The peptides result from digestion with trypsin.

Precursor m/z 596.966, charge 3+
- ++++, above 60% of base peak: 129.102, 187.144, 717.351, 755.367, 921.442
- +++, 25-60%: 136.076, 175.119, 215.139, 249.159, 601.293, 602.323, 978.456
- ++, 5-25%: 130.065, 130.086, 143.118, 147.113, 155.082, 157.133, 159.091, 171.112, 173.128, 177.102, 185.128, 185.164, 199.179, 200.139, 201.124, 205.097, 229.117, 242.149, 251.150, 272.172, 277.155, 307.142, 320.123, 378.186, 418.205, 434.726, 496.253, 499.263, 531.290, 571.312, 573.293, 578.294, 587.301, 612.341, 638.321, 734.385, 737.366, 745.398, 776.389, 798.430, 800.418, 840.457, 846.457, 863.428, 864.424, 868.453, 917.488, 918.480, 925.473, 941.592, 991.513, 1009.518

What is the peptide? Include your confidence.
#1 VRESEPGIGFDALNER (confidence 0.99)

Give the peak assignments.
- 175.119: y1
- 320.123: GFD internal
- 378.186: b7 2+
- 418.205: y3
- 434.726: b8 2+
- 531.290: y4
- 601.293: b5
- 602.323: y5
- 717.351: y6
- 755.367: b7
- 840.457: a8
- 864.424: y7
- 868.453: b8
- 921.442: y8
- 925.473: b9

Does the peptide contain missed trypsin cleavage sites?
1 found, after R2.

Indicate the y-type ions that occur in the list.
y1, y3, y4, y5, y6, y7 and y8.

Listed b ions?
b5, b7, b8 and b9.

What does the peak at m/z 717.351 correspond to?
The peak at m/z 717.351 comes from y6, that is, the last 6 residues (DALNER), charge 1+.